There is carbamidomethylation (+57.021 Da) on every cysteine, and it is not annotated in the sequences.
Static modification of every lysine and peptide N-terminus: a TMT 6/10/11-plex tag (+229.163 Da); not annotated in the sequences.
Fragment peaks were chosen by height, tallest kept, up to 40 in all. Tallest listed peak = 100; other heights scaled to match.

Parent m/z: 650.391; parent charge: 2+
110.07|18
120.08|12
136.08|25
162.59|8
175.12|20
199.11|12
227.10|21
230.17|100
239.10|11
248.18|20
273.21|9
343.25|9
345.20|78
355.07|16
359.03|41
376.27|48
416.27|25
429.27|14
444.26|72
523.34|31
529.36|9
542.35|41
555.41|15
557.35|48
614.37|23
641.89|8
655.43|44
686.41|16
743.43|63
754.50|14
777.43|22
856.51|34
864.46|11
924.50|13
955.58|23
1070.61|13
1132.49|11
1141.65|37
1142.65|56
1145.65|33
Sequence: DVIGYFK - 0.99
Modifications: only the fixed ones
Matched intensity: 57%
Bond coverage: 6 of 6
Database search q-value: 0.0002
Residues the ladder does not order: none
Labelled peaks: [(230.17, "cleaved tag"), (345.20, "b1"), (444.26, "b2"), (743.43, "y4"), (376.27, "y1"), (557.35, "b3"), (856.51, "y5"), (523.34, "y2"), (416.27, "a2"), (136.08, "immonium Y"), (614.37, "b4"), (955.58, "y6"), (777.43, "b5"), (686.41, "y3"), (924.50, "b6"), (120.08, "immonium F"), (529.36, "a3")]

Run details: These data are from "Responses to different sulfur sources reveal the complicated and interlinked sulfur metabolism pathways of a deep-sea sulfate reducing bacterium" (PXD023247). This sample is of Oceanidesulfovibrio marinus origin. Sample details: run type: fraction series; strain: CS1; material: cells. The proteins were cleaved with trypsin. Fragmentation by HCD; spectra measured on Q Exactive Plus.